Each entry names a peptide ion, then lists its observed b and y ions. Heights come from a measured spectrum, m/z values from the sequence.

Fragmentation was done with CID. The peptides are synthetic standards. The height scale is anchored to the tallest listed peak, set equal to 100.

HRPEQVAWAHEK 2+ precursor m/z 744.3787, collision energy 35
{276.16, 5} y2, {294.17, 20} b2, {391.22, 2} b3, {409.72, 2} b7++
{413.21, 16} y3, {484.25, 13} y4, {484.75, 2} y8++, {502.76, 4} b8++
{520.26, 12} b4, {538.28, 9} b9++, {549.27, 1} y9++, {597.80, 5} y10++
{606.80, 38} b10++, {648.32, 11} b5, {670.33, 19} y5, {671.33, 100} b11++
{675.85, 8} y11++, {818.43, 38} b7, {840.44, 3} y7, {968.49, 6} y8
{1004.51, 26} b8, {1075.54, 53} b9, {1194.59, 29} y10, {1212.60, 15} b10
{1341.64, 2} b11

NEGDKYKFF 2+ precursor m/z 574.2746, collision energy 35
{166.09, 6} y1, {244.09, 26} b2, {301.11, 4} b3, {313.15, 58} y2
{366.71, 2} y5++, {416.14, 19} b4, {418.20, 3} b7++, {441.25, 14} y3
{452.73, 24} y7++, {491.74, 100} b8++, {517.25, 28} y8++, {544.24, 10} b5
{604.31, 16} y4, {707.30, 21} b6, {732.41, 23} y5, {835.39, 66} b7
{847.43, 8} y6, {904.46, 70} y7, {982.46, 6} b8, {1033.50, 2} y8

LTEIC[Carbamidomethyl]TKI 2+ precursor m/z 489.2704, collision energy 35
{215.14, 35} b2, {260.20, 6} y2, {261.14, 4} y4++, {344.18, 11} b3
{361.24, 7} y3, {382.20, 4} y6++, {423.72, 66} b7++, {432.73, 10} y7++
{457.27, 26} b4, {521.28, 24} y4, {617.30, 9} b5, {634.36, 27} y5
{718.34, 17} b6, {763.40, 100} y6, {846.44, 50} b7, {864.45, 15} y7

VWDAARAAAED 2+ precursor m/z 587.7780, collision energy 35
{263.09, 7} y2, {286.15, 22} b2, {316.65, 2} y6++, {334.12, 19} y3
{385.70, 3} b7++, {401.18, 12} b3, {405.16, 4} y4, {421.22, 4} b8++
{445.20, 2} y9++, {456.74, 10} b9++, {472.22, 13} b4, {476.20, 7} y5
{521.26, 100} b10++, {538.24, 11} y10++, {543.26, 14} b5, {632.30, 11} y6
{699.36, 11} b6, {703.34, 13} y7, {770.39, 11} b7, {774.37, 17} y8
{841.43, 68} b8, {889.40, 67} y9, {912.47, 40} b9, {1041.51, 3} b10
{1075.48, 2} y10

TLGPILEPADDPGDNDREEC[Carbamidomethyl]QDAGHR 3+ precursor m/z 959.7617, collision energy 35
{440.24, 5} y4, {482.30, 3} b5, {595.38, 3} b6, {629.27, 3} y10++
{724.42, 8} b7, {743.81, 3} y12++, {878.36, 82} y15++, {888.92, 20} b17++
{892.51, 1} b9, {935.87, 13} y16++, {993.39, 1} y17++, {1007.54, 2} b10
{1028.90, 3} y18++, {1077.43, 100} y19++, {1122.57, 9} b11, {1141.95, 32} y20++
{1198.49, 23} y21++, {1219.62, 3} b12, {1255.04, 3} y22++, {1303.56, 4} y23++
{1332.07, 10} y24++

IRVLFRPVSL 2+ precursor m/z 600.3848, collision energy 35
{219.13, 2} y2, {270.19, 4} b2, {393.26, 8} b6++, {415.26, 2} y4
{482.34, 3} b4, {491.32, 5} b8++, {534.84, 5} b9++, {543.84, 100} y9++
{571.36, 4} y5, {629.41, 3} b5, {718.42, 7} y6, {785.51, 4} b6
{831.51, 8} y7, {930.58, 19} y8

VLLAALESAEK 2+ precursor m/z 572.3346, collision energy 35
{213.16, 27} b2, {276.16, 3} y2, {282.14, 1} y5++, {326.24, 15} b3
{347.19, 6} y3, {374.20, 2} y7++, {397.28, 21} b4, {434.22, 23} y4
{466.26, 21} y9++, {468.32, 27} b5, {522.80, 13} y10++, {563.27, 100} y5
{581.40, 10} b6, {676.35, 40} y6, {710.44, 21} b7, {747.39, 54} y7
{797.48, 5} b8, {818.43, 46} y8, {868.51, 4} b9, {931.51, 84} y9
{997.56, 12} b10, {1044.59, 3} y10

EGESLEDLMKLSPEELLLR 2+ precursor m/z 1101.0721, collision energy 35
{401.29, 1} y3, {514.37, 7} y4, {599.36, 2} y10++, {643.41, 9} y5
{645.27, 2} b6, {721.43, 5} y12++, {760.30, 4} b7, {772.46, 2} y6
{778.94, 6} y13++, {843.46, 4} y14++, {869.51, 47} y7, {873.38, 7} b8
{900.00, 3} y15++, {943.52, 21} y16++, {956.54, 100} y8, {957.47, 39} b17++
{1004.42, 8} b9, {1008.04, 4} y17++, {1036.55, 13} y18++, {1069.63, 68} y9
{1132.52, 4} b10, {1197.72, 44} y10, {1245.60, 24} b11, {1328.76, 30} y11
{1332.64, 12} b12, {1441.84, 22} y12, {1556.87, 12} y13, {1558.73, 3} b14
{1685.91, 5} y14, {1687.77, 3} b15

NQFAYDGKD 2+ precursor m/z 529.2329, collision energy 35
{243.11, 42} b2, {262.14, 3} y2, {299.13, 3} y5++, {319.16, 13} y3
{390.18, 28} b3, {408.18, 2} y7++, {434.19, 17} y4, {461.21, 21} b4
{462.71, 24} b8++, {472.21, 74} y8++, {597.25, 25} y5, {624.28, 12} b5
{668.29, 43} y6, {739.30, 8} b6, {796.33, 5} b7, {815.36, 100} y7
{924.42, 3} b8, {943.42, 1} y8

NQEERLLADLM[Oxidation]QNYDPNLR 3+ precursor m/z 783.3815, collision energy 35
{243.11, 2} b2, {372.15, 2} b3, {385.69, 1} b6++, {389.20, 2} y6++
{402.25, 2} y3, {442.24, 3} b7++, {477.75, 3} b8++, {499.30, 100} y4
{501.19, 9} b4, {510.25, 7} y8++, {535.27, 13} b9++, {583.77, 20} y9++
{591.81, 11} b10++, {614.33, 48} y5, {640.31, 21} y10++, {657.30, 6} b5
{665.33, 22} b11++, {697.82, 20} y11++, {729.36, 22} b12++, {733.34, 27} y12++
{770.38, 7} b6, {777.39, 8} y6, {846.42, 3} y14++, {867.91, 65} b14++
{883.46, 35} b7, {891.43, 25} y7, {924.48, 2} y15++, {925.42, 65} b15++
{954.50, 34} b8, {989.00, 5} y16++, {1019.49, 22} y8, {1030.97, 3} b17++
{1053.52, 17} y17++, {1069.53, 22} b9, {1087.51, 18} b18++, {1166.53, 13} y9
{1182.61, 16} b10, {1279.61, 2} y10, {1329.65, 8} b11, {1394.64, 3} y11
{1465.67, 1} y12